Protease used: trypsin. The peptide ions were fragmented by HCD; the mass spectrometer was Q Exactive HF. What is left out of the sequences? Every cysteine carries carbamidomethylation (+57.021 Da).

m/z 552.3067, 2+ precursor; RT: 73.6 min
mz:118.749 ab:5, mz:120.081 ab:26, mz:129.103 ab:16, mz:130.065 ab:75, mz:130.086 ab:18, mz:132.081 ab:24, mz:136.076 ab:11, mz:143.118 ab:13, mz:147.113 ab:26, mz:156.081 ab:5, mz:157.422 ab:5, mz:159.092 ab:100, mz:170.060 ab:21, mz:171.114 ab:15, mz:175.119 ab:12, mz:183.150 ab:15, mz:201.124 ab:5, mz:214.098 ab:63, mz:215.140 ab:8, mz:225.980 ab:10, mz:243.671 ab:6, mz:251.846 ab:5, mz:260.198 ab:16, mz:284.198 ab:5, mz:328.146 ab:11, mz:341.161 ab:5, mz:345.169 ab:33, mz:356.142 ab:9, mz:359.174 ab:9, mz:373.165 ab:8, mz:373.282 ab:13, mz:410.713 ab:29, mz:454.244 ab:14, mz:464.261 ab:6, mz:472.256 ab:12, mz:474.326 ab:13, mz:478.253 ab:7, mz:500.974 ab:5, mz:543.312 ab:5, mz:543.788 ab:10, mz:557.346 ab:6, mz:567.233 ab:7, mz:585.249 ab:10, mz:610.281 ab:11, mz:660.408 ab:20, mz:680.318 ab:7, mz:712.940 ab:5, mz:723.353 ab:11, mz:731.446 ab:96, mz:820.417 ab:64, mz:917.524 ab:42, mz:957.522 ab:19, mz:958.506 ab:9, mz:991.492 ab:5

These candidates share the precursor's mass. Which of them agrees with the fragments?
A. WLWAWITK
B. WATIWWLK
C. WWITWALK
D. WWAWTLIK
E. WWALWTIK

Answer: D
The number of matched b and y ions is 2 for A, 5 for B, 5 for C, 8 for D and 6 for E.

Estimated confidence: 0.99
Peak identities: 129.103 = y1-H2O | 130.086 = y1-NH3 | 147.113 = y1 | 159.092 = imm(W) | 260.198 = y2 | 341.161 = int AWT-H2O | 345.169 = a2 | 359.174 = int AWT | 373.165 = b2 | 373.282 = y3 | 472.256 = int AWTL | 474.326 = y4 | 543.788 = parent-NH3(2+) | 660.408 = y5 | 731.446 = y6 | 917.524 = y7